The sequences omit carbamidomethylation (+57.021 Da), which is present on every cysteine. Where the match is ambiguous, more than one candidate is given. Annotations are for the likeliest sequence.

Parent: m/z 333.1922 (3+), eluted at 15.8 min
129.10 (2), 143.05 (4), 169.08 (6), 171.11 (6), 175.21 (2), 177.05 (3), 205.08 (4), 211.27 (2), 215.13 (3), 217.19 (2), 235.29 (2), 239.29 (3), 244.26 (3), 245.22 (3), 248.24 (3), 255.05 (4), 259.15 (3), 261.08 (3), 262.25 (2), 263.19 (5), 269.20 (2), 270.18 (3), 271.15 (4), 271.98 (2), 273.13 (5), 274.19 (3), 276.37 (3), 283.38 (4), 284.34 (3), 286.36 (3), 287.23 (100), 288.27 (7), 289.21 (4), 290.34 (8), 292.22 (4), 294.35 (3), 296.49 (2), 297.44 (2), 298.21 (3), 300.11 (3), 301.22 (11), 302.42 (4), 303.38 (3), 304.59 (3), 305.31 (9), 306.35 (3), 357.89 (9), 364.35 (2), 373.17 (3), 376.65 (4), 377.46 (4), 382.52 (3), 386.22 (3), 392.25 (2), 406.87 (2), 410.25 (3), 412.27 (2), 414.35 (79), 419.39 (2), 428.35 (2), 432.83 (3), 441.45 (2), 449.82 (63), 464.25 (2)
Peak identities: 464.25 (y4); 301.22 (y5²⁺); 357.89 (y6²⁺); 414.35 (y7²⁺); 449.82 (y8²⁺); 171.11 (b2)
Candidate sequences:
- VAIIHAM[+15.9949]AR	0.99
PTMs: oxidation on M7
Calculated mass: 996.5539 Da
Precursor error: +0.9 ppm
Backbone bonds with an ion: 5 of 8
Observed mass: 996.555 Da
Stretches of unproven order: A6-R9

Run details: Taxon: Arabidopsis thaliana. Recorded for this sample: strain: Col-0; material: whole seedlings; genotype: overexpression of GFP-ΔMRF7 (lacking DUF593); treatment: GFP-Trap pull-down; time: 2 weeks; medium: half-strength MS agar; extract: GFP-Trap co-immunoprecipitate, in-gel trypsin digest. Digest: trypsin. Which instrument and fragmentation? LTQ Orbitrap Velos and CID. Fragment masses are of low resolution, good to about 0.5 m/z.